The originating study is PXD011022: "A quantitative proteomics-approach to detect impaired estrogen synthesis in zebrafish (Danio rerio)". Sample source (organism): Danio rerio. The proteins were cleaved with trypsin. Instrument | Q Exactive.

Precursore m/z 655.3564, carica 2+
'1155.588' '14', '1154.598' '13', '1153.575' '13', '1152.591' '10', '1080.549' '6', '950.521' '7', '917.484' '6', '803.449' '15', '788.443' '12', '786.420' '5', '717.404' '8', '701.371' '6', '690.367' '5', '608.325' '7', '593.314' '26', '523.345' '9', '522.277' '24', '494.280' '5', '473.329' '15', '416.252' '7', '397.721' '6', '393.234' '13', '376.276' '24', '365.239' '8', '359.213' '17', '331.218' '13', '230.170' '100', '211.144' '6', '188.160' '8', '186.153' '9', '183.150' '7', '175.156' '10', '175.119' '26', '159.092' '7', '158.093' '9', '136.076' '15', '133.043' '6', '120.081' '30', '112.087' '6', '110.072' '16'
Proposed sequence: (tmt)-YEAPLFNAR, near certain
Calculated mass: 1308.7029 Da; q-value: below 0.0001; Observed mass: 1308.698 Da; Stretches of unproven order: N7-A8
Annotated peaks:
'1155.588' '14' n/a, '1154.598' '13' n/a, '1153.575' '13' n/a, '1152.591' '10' n/a, '1080.549' '6' n/a, '950.521' '7' b6, '917.484' '6' y8, '803.449' '15' b5, '788.443' '12' y7, '786.420' '5' n/a, '717.404' '8' y6, '701.371' '6' n/a, '690.367' '5' b4, '608.325' '7' n/a, '593.314' '26' b3, '523.345' '9' n/a, '522.277' '24' b2, '494.280' '5' a2, '473.329' '15' n/a, '416.252' '7' n/a, '397.721' '6' n/a, '393.234' '13' b1, '376.276' '24' n/a, '365.239' '8' a1, '359.213' '17' n/a, '331.218' '13' n/a, '230.170' '100' intact tag, '211.144' '6' n/a, '188.160' '8' n/a, '186.153' '9' n/a, '183.150' '7' n/a, '175.156' '10' n/a, '175.119' '26' y1, '159.092' '7' n/a, '158.093' '9' y1-NH3, '136.076' '15' immonium Y, '133.043' '6' n/a, '120.081' '30' immonium F, '112.087' '6' immonium R-NH3, '110.072' '16' n/a